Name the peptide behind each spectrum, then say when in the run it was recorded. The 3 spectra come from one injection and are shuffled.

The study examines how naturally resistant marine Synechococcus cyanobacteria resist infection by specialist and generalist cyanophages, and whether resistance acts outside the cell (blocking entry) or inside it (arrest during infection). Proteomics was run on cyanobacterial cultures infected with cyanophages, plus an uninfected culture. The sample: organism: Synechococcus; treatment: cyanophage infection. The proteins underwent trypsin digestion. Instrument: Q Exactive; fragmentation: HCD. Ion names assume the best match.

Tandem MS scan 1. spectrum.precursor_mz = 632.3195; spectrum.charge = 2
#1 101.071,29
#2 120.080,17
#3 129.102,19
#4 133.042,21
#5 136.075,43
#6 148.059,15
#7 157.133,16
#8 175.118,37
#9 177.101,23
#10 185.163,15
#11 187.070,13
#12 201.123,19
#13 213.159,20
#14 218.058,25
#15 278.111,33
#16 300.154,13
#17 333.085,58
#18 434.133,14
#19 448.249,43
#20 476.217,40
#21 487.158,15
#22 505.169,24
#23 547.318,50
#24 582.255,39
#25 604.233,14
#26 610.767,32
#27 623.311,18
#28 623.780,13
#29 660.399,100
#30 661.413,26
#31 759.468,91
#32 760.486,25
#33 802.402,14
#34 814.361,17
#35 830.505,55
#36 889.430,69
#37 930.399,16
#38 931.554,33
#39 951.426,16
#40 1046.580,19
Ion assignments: y(1) 175.118; y(4) 448.249; y(5) 547.318; y(6) 660.399; y(7) 759.468; y(8) 830.505; y(9) 931.554; y(10) 1046.580; b(2) 218.058; b(3) 333.085; b(4) 434.133; b(5) 505.169; b(6) 604.233; b(5)-H2O 487.158; a(1) 133.042; precursor-H2O++ 623.311; internal VL-CO 185.163; internal VT 201.123; internal VL 213.159
Peptide call: C[Carbamidomethyl]GDTAVLVTATR (prob. 99%)
Retention time: 106.6 min

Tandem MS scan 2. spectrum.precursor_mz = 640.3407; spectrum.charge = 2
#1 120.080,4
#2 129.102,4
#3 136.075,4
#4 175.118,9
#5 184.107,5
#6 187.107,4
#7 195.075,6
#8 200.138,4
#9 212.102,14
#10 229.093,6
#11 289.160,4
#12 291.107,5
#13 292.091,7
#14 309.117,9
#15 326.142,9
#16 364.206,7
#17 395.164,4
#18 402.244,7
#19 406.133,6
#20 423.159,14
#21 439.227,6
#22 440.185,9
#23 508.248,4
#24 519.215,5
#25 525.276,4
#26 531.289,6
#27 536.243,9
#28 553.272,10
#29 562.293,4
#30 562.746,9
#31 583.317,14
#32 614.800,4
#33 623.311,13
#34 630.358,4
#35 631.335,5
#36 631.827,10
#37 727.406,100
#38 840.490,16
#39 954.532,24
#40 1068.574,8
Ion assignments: y(1) 175.118; y(2) 289.160; y(3) 402.244; y(4) 531.289; y(5) 630.358; y(6) 727.406; y(6)++ 364.206; y(7) 840.490; y(8) 954.532; y(9) 1068.574; y(10)++ 583.317; b(2) 212.102; b(3) 326.142; b(4) 440.185; b(5) 553.272; b(2)-NH3 195.075; b(3)-NH3 309.117; b(4)-NH3 423.159; b(5)-NH3 536.243; a(2) 184.107; a(5) 525.276; precursor-H2O++ 631.335; precursor-NH3++ 631.827; internal NN 229.093; internal PNNL 439.227
Peptide call: NPNNLPVELNR (prob. 99%)
Retention time: 122.0 min

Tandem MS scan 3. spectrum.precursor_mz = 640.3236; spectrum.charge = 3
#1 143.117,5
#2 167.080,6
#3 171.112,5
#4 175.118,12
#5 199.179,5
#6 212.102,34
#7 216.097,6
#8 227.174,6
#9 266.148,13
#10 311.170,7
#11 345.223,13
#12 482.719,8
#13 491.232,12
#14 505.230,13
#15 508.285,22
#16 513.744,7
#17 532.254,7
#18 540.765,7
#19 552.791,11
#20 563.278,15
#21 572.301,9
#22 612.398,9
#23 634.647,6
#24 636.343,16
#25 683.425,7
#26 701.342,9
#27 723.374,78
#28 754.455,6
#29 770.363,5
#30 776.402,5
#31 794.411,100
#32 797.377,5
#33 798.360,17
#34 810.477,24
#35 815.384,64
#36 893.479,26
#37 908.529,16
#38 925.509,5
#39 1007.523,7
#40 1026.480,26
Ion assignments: y(1) 175.118; y(3) 345.223; y(4) 508.285; y(5) 636.343; y(6) 723.374; y(7) 794.411; y(8) 893.479; y(9) 1007.523; y(10)++ 552.791; b(5) 572.301; b(6) 701.342; b(7) 815.384; b(9) 1026.480; b(9)++ 513.744; b(10)++ 563.278; y(7)-H2O 776.402; b(7)-H2O 797.377; b(7)-NH3 798.360; b(9)-NH3++ 505.230; precursor-NH3+++ 634.647; internal VA-CO 143.117; internal VA 171.112; internal NP 212.102; internal NT 216.097; internal PNV 311.170
Peptide call: KLNTDENPNVASQYGIR (prob. 99%)
Retention time: 115.5 min